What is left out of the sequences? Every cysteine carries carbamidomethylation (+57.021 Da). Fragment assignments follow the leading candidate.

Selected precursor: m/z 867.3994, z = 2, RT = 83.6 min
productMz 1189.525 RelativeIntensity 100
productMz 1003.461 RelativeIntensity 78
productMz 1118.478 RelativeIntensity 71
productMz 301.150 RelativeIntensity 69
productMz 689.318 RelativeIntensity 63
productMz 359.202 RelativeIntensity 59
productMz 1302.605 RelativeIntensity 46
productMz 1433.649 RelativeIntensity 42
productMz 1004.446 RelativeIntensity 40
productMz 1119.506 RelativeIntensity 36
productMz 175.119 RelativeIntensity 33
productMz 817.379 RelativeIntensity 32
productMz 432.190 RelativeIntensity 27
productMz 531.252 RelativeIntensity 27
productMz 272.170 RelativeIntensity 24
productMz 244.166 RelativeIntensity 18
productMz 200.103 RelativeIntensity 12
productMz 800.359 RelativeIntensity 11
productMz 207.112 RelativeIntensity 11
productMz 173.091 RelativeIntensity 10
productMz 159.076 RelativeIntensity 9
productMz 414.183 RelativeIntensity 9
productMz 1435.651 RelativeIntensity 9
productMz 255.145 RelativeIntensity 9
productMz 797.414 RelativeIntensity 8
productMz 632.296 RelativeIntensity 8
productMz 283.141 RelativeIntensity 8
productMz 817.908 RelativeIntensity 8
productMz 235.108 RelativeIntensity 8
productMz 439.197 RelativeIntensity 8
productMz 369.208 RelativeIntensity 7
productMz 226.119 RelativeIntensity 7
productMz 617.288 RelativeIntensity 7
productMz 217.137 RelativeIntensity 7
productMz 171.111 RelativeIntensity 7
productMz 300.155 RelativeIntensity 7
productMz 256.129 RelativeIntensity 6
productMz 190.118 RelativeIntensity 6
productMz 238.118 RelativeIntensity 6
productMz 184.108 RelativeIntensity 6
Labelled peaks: 175.12: y1, 272.17: y2, 359.20: y3, 531.25: y5, 632.30: y6, 689.32: y7, 817.38: y8, 1003.46: y9, 1118.48: y10, 1189.53: y11, 1302.61: y12, 1433.65: y13, 173.09: b2, 301.15: b3, 432.19: b4, 255.15: y2-17, 800.36: y8-17, 283.14: b3-18, 414.18: b4-18, 159.08: GT internal, 200.10: AQ internal, 300.16: LAD internal
Hits:
1. TAQMLADWQGTGDSPR (99%)
Precursor error: +0.2 ppm
Explained intensity: 79%
Bonds covered: 13 of 15
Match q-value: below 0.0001
Source protein: Transcription regulator, TetR family (SPO1902, Q5LS67)
Protein positions: 64-79
Observed mass: 1732.784 Da

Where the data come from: The study covers Alteromonas macleodii and Ruegeria pomeroyi DSS-3. Sample details: strain: DSS-3; material: cells; medium: acetate. Digestion: trypsin. The instrument was Orbitrap Fusion.